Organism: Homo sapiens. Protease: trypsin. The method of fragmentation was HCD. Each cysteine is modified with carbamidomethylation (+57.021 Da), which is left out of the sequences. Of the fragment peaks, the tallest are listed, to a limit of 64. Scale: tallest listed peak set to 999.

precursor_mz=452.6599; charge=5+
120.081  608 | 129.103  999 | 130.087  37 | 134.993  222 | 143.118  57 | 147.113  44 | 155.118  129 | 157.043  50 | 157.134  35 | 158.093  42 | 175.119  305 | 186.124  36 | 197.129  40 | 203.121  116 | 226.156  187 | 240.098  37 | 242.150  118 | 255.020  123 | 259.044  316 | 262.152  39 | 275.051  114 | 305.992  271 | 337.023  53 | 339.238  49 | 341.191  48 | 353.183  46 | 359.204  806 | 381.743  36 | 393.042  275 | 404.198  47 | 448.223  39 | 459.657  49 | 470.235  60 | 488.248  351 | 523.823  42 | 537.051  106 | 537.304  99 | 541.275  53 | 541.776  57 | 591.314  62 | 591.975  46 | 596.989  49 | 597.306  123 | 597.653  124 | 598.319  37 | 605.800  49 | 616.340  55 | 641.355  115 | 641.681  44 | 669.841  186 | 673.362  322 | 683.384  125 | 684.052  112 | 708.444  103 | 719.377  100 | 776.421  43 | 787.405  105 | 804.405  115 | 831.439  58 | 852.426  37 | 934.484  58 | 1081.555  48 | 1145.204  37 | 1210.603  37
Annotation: 175.119 [y1 +R]; 262.152 [y2 +S]; 359.204 [y3 +P]; 488.248 [y4 +E]; 616.340 [y5 +K]; 673.362 [y6 +G]; 787.405 [y7 +N]; 934.484 [y8 +F]; 1081.555 [y9 +F]; 541.275 [y9^2]; 1210.603 [y10 +E]; 605.800 [y10^2]; 404.198 [y10^3]; 669.841 [y11^2 +K]; 719.377 [y12^2 +V]; 683.384 [y17^3]; 339.238 [b3 +IPK]; 708.444 [b6 +IQQ]; 158.093 [y1-NH3]; 341.191 [y3-H2O]; 470.235 [y4-H2O]; 598.319 [y5-H2O]; 831.439 [y14-NH3^2]; 186.124 [internal GK]; 226.156 [internal PK]; 242.150 [internal IQ]; 120.081 [Imm-F]; 541.776 [y9^2 isotope]
Candidate: IPKIQQLVKEFFNGKEPSR as its M+1 isotope
Confidence in the match: 90%
PTMs: none
Chemical formula: C104H168N28O28
Explained intensity: 49%
Backbone bonds with an ion: 15 of 18
Protein match: Endoplasmic reticulum chaperone BiP (HSPA5, P11021)
Protein's organism: Homo sapiens